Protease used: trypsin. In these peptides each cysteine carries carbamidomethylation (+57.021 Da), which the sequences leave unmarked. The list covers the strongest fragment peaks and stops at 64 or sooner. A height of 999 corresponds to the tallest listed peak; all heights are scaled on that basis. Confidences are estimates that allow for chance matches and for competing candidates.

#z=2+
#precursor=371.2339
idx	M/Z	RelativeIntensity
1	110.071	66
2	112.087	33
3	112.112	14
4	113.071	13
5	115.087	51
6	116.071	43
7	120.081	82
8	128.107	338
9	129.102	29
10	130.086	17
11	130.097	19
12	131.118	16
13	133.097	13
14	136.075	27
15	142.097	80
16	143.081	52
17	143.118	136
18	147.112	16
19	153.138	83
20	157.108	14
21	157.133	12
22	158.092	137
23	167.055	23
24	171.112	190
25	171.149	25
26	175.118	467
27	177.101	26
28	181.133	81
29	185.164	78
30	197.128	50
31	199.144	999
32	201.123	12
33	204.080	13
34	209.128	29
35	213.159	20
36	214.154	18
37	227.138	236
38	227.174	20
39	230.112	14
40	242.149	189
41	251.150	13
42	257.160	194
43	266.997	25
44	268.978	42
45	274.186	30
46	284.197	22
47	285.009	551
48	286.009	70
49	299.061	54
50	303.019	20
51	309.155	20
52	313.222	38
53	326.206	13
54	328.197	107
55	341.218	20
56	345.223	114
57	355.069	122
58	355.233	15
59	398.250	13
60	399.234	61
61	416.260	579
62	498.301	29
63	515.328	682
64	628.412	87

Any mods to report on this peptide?
Modified: yes (acetylation on the N-terminus).

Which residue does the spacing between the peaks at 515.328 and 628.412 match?
That is a gap of 113.084, so it matches leucine or isoleucine (L/I) (residue mass 113.084).

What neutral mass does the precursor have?
Neutral mass: 740.453 Da; formula: (m/z − 1.00728) × 2.

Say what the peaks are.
{"y1": 175.12, "y3": 345.22, "y4": 416.26, "y5": 515.33, "y6": 628.41, "b2": 227.14, "b3": 326.21, "y1-H2O": 157.11, "y1-NH3": 158.09, "y3-NH3": 328.20, "y4-H2O": 398.25, "y4-NH3": 399.23, "y5-NH3": 498.30, "b2-H2O": 209.13, "a2": 199.14, "internal VA-CO": 143.12, "internal VA": 171.11, "internal LV-CO": 185.16, "internal LV": 213.16, "internal AGL": 242.15, "internal LVA": 284.20, "internal LVAG": 341.22, "imm(R-NH3)": 112.09}

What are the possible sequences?
[Acetyl]-ALVAGLR
How sure: 99%